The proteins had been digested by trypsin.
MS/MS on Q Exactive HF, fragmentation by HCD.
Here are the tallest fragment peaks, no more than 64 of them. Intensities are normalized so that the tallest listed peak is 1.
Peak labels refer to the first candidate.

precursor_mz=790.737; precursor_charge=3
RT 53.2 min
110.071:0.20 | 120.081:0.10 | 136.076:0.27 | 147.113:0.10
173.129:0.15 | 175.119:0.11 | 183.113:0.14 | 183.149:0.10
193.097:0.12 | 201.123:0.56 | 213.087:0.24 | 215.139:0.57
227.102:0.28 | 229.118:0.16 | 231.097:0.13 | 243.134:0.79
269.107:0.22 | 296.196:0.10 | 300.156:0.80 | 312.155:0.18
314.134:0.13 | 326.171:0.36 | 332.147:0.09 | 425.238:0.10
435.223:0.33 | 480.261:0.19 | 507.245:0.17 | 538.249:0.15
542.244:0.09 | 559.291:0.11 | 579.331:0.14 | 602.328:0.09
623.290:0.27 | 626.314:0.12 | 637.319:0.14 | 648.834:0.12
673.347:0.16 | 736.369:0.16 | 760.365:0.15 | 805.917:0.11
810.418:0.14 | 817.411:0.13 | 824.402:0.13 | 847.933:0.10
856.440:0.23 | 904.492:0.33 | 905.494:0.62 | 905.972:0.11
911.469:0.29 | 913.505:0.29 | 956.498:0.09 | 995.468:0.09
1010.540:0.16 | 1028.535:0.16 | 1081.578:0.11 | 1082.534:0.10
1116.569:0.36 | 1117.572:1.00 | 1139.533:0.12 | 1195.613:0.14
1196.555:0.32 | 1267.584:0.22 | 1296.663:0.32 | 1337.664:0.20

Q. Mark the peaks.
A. [(175.12, "y1 +R"), (602.33, "y6"), (810.42, "y8 +HA"), (911.47, "y9 +T"), (1010.54, "y10 +V"), (1081.58, "y11 +A"), (1195.61, "y12 +N"), (1296.66, "y13 +T"), (648.83, "y13²⁺"), (805.92, "y16²⁺ +NTV"), (856.44, "y17²⁺ +T"), (905.97, "y18²⁺ +V"), (956.50, "y19²⁺ +T"), (229.12, "b2 +EV"), (760.37, "b7"), (847.93, "y17-NH3²⁺"), (312.16, "b3-H2O"), (542.24, "b5-H2O"), (201.12, "a2"), (300.16, "EGL internal"), (314.13, "TET-H2O internal"), (332.15, "TET internal"), (110.07, "Imm-H")]

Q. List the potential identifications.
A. EVTETVTNTVTNAVTHAAEGLGR
Confidence: very strong, 99%